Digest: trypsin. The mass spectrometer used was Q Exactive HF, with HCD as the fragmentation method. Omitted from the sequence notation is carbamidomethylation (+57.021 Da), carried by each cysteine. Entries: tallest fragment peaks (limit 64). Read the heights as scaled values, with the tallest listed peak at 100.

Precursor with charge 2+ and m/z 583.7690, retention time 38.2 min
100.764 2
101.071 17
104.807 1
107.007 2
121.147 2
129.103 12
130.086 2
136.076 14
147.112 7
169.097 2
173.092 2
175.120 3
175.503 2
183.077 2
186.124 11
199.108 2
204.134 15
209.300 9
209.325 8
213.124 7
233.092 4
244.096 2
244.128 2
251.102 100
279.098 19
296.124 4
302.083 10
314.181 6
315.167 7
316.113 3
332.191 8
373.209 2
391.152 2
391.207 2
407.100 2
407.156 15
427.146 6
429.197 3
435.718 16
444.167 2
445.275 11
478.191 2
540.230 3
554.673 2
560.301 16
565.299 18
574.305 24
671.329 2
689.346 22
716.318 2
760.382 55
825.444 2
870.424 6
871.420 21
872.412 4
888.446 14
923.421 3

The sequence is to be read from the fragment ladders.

The neutral mass is 1165.523 Da for the 2+ precursor at m/z 583.7690.

The y ladder begins at 19.018 (water plus a proton) and is read from the C-terminus:
y1 147.112: +128.094 = K
y2 204.134: +57.022 = G
y3 332.191: +128.057 = Q
y4 445.275: +113.084 = L/I
y5 560.301: +115.026 = D
y6 689.346: +129.045 = E
y7 760.382: +71.036 = A
y8 888.446: +128.064 = Q
Mass difference, last y ion to MH+: 278.08 = a gap consistent with D + Y, or M + M(+15.99)

With a proton (1.007) as the starting point, the b ladder from the N-terminus reads:
b2 279.098: +278.091 = a gap consistent with D + Y, or F + M, or M + M(+15.99)
b3 407.156: +128.058 = Q
b4 478.191: +71.035 = A

Combined: [gap 278.091]QAEDLQGK. These steps give only the mass of each gap. Each L may be isoleucine.

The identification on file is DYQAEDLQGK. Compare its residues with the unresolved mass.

- DY: calculated 278.090, observed 278.091
Calculated mass 1165.525 Da; observed 1165.523 Da.

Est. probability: 0.99
Annotation: {"a2": 251.102, "y7": 760.382, "y6": 689.346, "y8-NH3": 871.420, "b2": 279.098, "imm Q": 101.071, "y5": 560.301, "y8-H2O++": 435.718, "y2": 204.134, "b3": 407.156, "y8": 888.446, "imm Y": 136.076, "y1-H2O": 129.103, "y4": 445.275, "y2-H2O": 186.124, "y3": 332.191, "y3-NH3": 315.167, "y1": 147.112, "y8-H2O": 870.424, "y3-H2O": 314.181, "internal-AED": 316.113, "internal-AEDL": 429.197, "y1-NH3": 130.086, "y6-H2O": 671.329, "b4": 478.191}